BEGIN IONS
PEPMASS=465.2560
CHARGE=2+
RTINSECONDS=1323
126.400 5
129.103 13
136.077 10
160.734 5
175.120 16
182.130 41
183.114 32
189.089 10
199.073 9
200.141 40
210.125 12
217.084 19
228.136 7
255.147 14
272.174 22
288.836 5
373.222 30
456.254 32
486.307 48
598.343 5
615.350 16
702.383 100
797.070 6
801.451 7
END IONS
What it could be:
* QVSEITPR (0.99)
PTMs: none
Chemical formula: C39H68N12O14
Error: -0.4 ppm
Explained intensity: 76%
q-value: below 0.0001
Protein: DNA replication licensing factor MCM6 (LOC113495298, A0A7E5VN70)
Protein positions: 407-414
What each peak is: y(6) (702.38); y(4) (486.31); a(2) (200.14); precursor-H2O++ (456.25); y(3) (373.22); y(2) (272.17); int. SE (217.08); y(1) (175.12); y(5) (615.35); y(2)-NH3 (255.15); b(2)-H2O (210.13); int. SE-CO (189.09); int. SE-H2O (199.07); b(2) (228.14); y(7) (801.45)

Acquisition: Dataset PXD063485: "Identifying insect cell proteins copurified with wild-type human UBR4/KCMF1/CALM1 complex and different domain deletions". Sample: Trichoplusia ni. Sample details: strain: High Five cells; material: purified recombinant human UBR4/KCMF1/CALM1 complex with copurified insect proteins; extract: HisTrap affinity and size-exclusion purification. The digestion used trypsin. MS2 spectra: HCD, acquired on Orbitrap Exploris 480.